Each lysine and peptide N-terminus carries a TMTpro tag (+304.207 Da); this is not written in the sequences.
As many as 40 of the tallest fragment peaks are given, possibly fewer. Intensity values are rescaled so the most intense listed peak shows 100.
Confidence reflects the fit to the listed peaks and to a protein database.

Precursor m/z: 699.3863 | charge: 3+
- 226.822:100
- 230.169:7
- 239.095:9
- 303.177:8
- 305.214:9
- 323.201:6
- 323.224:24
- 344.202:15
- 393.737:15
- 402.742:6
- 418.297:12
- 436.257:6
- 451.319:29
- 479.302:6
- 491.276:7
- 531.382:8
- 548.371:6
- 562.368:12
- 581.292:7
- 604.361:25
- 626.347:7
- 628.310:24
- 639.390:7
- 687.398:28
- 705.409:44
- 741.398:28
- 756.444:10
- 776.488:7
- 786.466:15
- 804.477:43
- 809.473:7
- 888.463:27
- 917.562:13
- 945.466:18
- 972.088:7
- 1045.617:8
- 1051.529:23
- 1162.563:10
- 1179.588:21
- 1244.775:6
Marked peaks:
ion	m/z
y3	303.177
tag ion	305.214
b2	491.276
y10-H2O²⁺	581.292
b3	604.361
y6	628.310
b4-H2O	687.398
b4	705.409
y7	741.398
b5-H2O	786.466
b5	804.477
y8	888.463
b6	917.562
b7	1045.617
y9	1051.529
y10-NH3	1162.563
y10	1179.588
Best hit: EGLTVIQYFISTHGAR
Match confidence: firm, 99%
Other possibilities: nothing close
Modifications: only the fixed ones | Theoretical neutral mass: 2095.1387 Da | Precursor mass error: -0.8 ppm | Matched intensity: 51% | Cleavages seen: 10 of 15 | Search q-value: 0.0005 | From protein: DNA-directed RNA polymerase subunit beta' (rpoC, Q6MJ10) | Protein positions: 751-766 | Organism: Bdellovibrio bacteriovorus | Residues whose order the peaks leave open: E1-G2, S11-H13, G14-R16

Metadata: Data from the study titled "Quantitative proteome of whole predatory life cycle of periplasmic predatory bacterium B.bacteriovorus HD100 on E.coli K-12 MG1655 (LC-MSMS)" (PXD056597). The sample material stems from Bdellovibrio bacteriovorus HD100. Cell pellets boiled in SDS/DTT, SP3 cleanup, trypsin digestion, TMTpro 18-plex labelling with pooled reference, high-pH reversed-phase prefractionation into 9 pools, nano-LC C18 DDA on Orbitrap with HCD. The protein sample was treated with trypsin for digestion. The data come from Orbitrap Fusion Lumos.